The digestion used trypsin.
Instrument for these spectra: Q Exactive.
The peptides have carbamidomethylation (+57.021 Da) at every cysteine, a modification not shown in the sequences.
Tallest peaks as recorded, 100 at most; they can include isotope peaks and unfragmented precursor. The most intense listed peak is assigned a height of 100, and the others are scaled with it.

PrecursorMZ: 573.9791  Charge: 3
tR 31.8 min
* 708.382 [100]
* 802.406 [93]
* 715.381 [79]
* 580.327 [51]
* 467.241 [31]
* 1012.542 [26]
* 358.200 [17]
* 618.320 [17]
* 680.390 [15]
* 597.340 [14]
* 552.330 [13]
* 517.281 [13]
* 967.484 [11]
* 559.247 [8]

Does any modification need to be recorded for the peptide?
No.

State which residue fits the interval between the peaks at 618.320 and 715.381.
Observed difference: 97.061. Matching residue: proline (P). Residue mass: 97.053.

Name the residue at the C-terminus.
It is arginine (R).

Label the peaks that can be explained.
b3	467.241
y5	517.281
a4	552.330
b4	580.327
y6	618.320
a5	680.390
b5	708.382
y7	715.381
y8	802.406
y10	1012.542

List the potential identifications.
{"RFYIQPLSPTEAAAR": "firm"}

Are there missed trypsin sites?
Total missed: 1 (after R1).

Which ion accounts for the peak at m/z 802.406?
That's y8 at m/z 802.406, in other words the last 8 residues (SPTEAAAR), charge 1+.

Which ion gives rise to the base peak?
The peak at m/z 708.382 is b5: the first 5 residues (RFYIQ), charge 1+.